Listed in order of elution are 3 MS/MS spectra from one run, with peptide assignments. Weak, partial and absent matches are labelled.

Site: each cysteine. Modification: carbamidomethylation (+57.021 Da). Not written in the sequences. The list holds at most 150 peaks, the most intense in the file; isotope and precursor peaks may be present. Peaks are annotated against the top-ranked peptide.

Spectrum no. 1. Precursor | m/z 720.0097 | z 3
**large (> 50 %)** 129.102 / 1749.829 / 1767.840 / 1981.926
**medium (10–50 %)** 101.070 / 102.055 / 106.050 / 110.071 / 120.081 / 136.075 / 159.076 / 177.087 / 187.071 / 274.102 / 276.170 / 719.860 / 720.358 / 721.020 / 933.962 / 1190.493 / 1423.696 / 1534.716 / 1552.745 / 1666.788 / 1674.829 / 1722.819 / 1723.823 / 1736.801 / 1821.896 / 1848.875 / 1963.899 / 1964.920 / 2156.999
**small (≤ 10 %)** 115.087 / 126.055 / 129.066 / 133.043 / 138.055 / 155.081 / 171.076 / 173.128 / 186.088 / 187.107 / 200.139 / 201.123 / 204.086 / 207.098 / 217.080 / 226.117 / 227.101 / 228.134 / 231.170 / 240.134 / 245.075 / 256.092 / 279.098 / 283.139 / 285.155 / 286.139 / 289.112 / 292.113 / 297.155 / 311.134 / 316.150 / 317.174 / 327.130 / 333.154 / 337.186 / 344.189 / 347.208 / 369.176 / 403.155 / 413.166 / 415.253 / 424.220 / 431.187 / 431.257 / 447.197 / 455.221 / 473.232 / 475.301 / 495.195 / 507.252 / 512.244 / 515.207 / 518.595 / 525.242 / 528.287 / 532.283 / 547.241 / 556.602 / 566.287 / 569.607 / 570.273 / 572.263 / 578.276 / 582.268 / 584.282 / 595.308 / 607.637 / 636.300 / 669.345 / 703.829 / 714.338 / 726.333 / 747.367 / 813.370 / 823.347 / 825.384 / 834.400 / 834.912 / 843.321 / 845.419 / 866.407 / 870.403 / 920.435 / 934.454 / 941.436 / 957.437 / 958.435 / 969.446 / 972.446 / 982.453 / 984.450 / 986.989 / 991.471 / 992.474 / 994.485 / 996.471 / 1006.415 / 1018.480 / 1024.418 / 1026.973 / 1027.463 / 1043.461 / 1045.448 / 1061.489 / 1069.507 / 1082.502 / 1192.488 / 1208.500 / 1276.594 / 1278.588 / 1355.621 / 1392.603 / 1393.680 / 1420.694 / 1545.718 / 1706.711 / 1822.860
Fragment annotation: 106.05 [y1], 177.09 [y2], 292.11 [y3], 276.17 [b2], 347.21 [b3], 475.30 [b4], 1423.70 [b11], 1552.75 [b12], 1666.79 [b13], 1767.84 [b14], 933.96 [b15^2], 1981.93 [b16], 991.47 [b16^2], 1026.97 [b17^2], 159.08 [y2-H2O], 274.10 [y3-H2O], 1534.72 [b12-H2O], 825.38 [b13-NH3^2], 1749.83 [b14-H2O], 1848.88 [b15-H2O], 1963.90 [b16-H2O], 982.45 [b16-H2O^2], 1018.48 [b17-NH3^2], 714.34 [precursor-NH3^3], 173.13 [internal-TV-CO], 187.07 [internal-DA], 200.14 [internal-KA], 201.12 [internal-TV], 217.08 [internal-SE], 286.14 [internal-VDA], 316.15 [internal-TVD], 102.06 [Imm-E], 120.08 [Imm-F]
ID: FKAKWEREFNSENTVDAS
Match probability: 95%
Also possible: none
Share of listed intensity explained: 45%
Protein match: Serpin B12 (Serpinb12, Q9D7P9)
Order taken from the database: F1-K2, W5-S11

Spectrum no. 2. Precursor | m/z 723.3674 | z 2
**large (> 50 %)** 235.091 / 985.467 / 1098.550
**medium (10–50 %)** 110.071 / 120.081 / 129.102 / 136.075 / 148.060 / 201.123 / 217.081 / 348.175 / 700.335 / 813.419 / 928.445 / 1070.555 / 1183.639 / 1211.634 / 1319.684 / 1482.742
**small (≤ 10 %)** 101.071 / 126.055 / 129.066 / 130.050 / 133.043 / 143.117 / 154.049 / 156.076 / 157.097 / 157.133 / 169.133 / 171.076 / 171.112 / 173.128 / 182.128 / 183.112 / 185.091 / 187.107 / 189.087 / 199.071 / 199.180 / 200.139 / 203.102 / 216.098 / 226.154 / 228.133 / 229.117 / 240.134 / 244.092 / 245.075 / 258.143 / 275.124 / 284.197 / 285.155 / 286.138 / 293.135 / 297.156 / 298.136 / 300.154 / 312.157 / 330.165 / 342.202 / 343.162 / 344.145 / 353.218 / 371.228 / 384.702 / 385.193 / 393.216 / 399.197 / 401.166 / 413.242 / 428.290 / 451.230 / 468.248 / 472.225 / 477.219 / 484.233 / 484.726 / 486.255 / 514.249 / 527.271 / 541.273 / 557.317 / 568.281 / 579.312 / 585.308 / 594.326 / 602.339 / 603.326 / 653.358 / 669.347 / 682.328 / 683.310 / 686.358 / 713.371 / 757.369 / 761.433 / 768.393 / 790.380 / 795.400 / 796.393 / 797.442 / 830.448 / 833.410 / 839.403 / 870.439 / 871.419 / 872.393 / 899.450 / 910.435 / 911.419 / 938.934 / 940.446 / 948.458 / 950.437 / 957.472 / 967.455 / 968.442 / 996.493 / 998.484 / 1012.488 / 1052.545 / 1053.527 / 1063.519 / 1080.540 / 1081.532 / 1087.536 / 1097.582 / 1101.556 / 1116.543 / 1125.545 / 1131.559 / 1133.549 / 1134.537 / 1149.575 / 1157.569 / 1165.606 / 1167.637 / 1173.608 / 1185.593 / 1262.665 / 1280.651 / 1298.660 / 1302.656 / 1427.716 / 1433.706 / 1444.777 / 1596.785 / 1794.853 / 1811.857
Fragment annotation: 148.06 [y1], 235.09 [y2], 348.18 [y3], 385.19 [b3], 472.23 [b4], 585.31 [b5], 700.34 [b6], 813.42 [b7], 928.45 [b8], 985.47 [b9], 1098.55 [b10], 1211.63 [b11], 1298.66 [b12], 130.05 [y1-H2O], 217.08 [y2-H2O], 330.17 [y3-H2O], 568.28 [b5-NH3], 682.33 [b6-H2O], 683.31 [b6-NH3], 796.39 [b7-NH3], 910.44 [b8-H2O], 911.42 [b8-NH3], 967.46 [b9-H2O], 968.44 [b9-NH3], 484.23 [b9-H2O^2], 484.73 [b9-NH3^2], 1080.54 [b10-H2O], 1081.53 [b10-NH3], 1280.65 [b12-H2O], 557.32 [a5], 957.47 [a9], 1070.56 [a10], 1183.64 [a11], 143.12 [internal-GI-CO], 171.11 [internal-GI], 173.13 [internal-SL-CO], 183.11 [internal-SL-H2O], 201.12 [internal-SL], 229.12 [internal-LD], 284.20 [internal-GII], 286.14 [internal-LDG], 342.20 [internal-LDL], 344.15 [internal-DLD], 371.23 [internal-GIIS], 401.17 [internal-DLDG]
ID: NNRSLDLDGIISE
Match probability: 99%
Also possible: none
Share of listed intensity explained: 62%
Protein match: Keratin, type II cytoskeletal 1 (Krt1, P04104)
Order taken from the database: N1-R3

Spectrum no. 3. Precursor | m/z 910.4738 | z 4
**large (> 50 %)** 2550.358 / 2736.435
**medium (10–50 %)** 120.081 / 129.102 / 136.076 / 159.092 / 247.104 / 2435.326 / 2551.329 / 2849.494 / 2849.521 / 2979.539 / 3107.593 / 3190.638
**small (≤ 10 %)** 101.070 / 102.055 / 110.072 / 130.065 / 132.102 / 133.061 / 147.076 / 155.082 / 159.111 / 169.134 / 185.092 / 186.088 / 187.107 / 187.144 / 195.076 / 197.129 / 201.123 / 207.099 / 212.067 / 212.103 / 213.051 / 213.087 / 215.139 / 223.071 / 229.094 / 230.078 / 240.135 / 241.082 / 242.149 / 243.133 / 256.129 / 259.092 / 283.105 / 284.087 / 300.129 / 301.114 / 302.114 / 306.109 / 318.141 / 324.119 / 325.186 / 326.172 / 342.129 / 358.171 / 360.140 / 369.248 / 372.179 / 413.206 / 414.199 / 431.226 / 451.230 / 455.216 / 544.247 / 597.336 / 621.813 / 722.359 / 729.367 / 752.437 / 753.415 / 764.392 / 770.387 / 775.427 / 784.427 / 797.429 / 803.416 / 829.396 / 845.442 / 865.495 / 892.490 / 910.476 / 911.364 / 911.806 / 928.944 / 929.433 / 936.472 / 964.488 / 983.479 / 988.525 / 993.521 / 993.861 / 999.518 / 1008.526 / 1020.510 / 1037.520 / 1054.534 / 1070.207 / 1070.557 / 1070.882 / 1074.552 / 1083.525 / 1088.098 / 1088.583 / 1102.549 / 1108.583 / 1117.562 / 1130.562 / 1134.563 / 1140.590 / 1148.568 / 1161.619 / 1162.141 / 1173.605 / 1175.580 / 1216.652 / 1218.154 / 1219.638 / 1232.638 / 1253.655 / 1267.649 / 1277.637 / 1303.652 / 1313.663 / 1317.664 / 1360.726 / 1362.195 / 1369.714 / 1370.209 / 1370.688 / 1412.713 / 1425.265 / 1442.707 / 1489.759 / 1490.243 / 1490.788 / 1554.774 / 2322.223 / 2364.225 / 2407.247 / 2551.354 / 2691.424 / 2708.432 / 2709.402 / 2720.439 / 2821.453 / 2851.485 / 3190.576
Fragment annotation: none made
ID: no peptide assigned

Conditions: The material is from Mus musculus. Peptidomics of mouse enteroendocrine cells (FACS-purified NeuroD1/YFP-positive cells), gastrointestinal tissue and primary intestinal culture supernatants to identify novel gut-derived peptides. Designs include regional comparison along the gut, basal versus forskolin/IBMX/glucose-stimulated secretion, and lean versus high fat diet-fed mice. Selected candidate peptides were then tested in vivo for effects on glucose tolerance. The analysis was done without digesting the sample with a protease. Recorded on Q Exactive.